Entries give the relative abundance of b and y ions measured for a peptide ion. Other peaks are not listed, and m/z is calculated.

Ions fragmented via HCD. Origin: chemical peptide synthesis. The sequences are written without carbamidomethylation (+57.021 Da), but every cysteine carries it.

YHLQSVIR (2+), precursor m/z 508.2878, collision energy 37
175.119:17 "y1";
288.203:2 "y2";
301.130:69 "b2";
387.271:2 "y3";
414.214:12 "b3";
426.756:30 "y7++";
474.303:14 "y4";
602.362:49 "y5";
715.446:100 "y6";
852.505:4 "y7"

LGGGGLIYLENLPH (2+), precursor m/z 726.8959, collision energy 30
156.077:12 "y1";
171.113:8 "b2";
228.134:9 "b3";
253.130:100 "y2";
285.156:12 "b4";
342.177:45 "b5";
366.214:9 "y3";
455.261:50 "b6";
480.257:12 "y4";
499.769:1 "y8++";
568.345:12 "b7";
609.299:18 "y5";
722.383:27 "y6";
731.409:6 "b8";
844.493:2 "b9";
885.446:63 "y7";
973.535:2 "b10";
998.531:31 "y8";
1087.578:2 "b11";
1111.615:5 "y9";
1168.636:3 "y10";
1200.662:3 "b12";
1225.658:2 "y11";
1282.679:2 "y12";
1339.700:4 "y13"

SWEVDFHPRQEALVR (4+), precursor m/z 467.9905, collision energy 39
175.119:30 "y1";
274.119:12 "b2";
274.187:3 "y2";
294.179:1 "y5++";
369.212:5 "y9+++";
387.271:2 "y3";
403.161:2 "b3";
436.259:5 "y7++";
458.309:10 "y4";
484.785:100 "y8++";
553.315:22 "y9++";
587.351:3 "y5";
626.849:37 "y10++";
684.363:36 "y11++";
715.410:8 "y6";
733.897:7 "y12++";
798.418:3 "y13++";
968.564:1 "y8"

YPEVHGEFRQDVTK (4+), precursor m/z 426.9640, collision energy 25
147.113:4 "y1";
248.160:2 "y2";
347.229:3 "y3";
406.207:3 "y10+++";
439.230:3 "y11+++";
447.246:7 "y7++";
453.542:1 "b11+++";
482.244:3 "y12+++";
514.595:100 "y13+++";
540.278:10 "y9++";
608.807:11 "y10++";
658.341:14 "y11++";
722.863:9 "y12++"

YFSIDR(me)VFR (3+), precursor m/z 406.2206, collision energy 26
175.119:3 "y1";
296.190:9 "y4++";
311.139:2 "b2";
353.703:2 "y5++";
410.245:4 "y6++";
421.256:1 "y3";
453.761:100 "y7++";
527.296:71 "y8++"

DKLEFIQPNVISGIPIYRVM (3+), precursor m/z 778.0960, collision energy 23
389.718:18 "y6++";
543.285:1 "b9++";
568.291:2 "y4";
592.819:7 "b10++";
649.361:4 "b11++";
681.384:2 "y12++";
692.877:2 "b12++";
721.388:7 "b13++";
729.911:3 "y13++";
746.408:4 "b6";
777.930:33 "b14++";
778.428:100 "y6";
874.467:4 "b7";
948.534:3 "y8";
1035.566:5 "y9";
1148.650:1 "y10";
1184.631:2 "b10";
1441.769:2 "b13"

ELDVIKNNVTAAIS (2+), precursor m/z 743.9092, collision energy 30
106.050:8 "y1";
219.134:90 "y2";
243.134:48 "b2";
290.171:11 "y3";
358.161:75 "b3";
457.229:100 "b4";
462.256:10 "y5";
463.751:29 "b8++";
513.285:35 "b9++";
563.809:70 "b10++";
570.313:75 "b5";
599.327:56 "b11++";
634.846:38 "b12++";
812.451:51 "b7";
917.505:14 "y9";
926.494:35 "b8";
1025.563:40 "b9";
1030.589:16 "y10";
1126.610:10 "b10";
1197.647:14 "b11";
1268.684:84 "b12"

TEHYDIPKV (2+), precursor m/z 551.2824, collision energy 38
118.086:5 "y1";
231.098:5 "b2";
246.181:25 "y2";
323.627:4 "b5++";
343.234:45 "y3";
368.156:54 "b3";
436.237:6 "y7++";
456.318:5 "y4";
531.220:11 "b4";
571.345:2 "y5";
646.247:100 "b5";
734.408:5 "y6";
759.331:29 "b6";
871.467:4 "y7"

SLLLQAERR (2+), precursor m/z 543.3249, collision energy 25
175.119:41 "y1";
201.123:34 "b2";
314.207:43 "b3";
331.220:100 "y2";
386.725:11 "y6++";
427.292:15 "b4";
443.267:18 "y7++";
531.300:11 "y4";
555.350:4 "b5";
626.387:4 "b6";
659.358:12 "y5";
755.430:51 "b7";
772.442:5 "y6";
911.531:25 "b8"

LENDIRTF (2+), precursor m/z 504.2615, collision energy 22
166.086:11 "y1";
243.134:55 "b2";
267.134:6 "y2";
357.177:5 "b3";
371.198:1 "b6++";
383.198:3 "y6++";
421.722:6 "b7++";
423.235:13 "y3";
447.719:4 "y7++";
472.204:9 "b4";
536.319:17 "y4";
651.346:12 "y5";
741.389:4 "b6";
765.389:100 "y6";
894.432:22 "y7"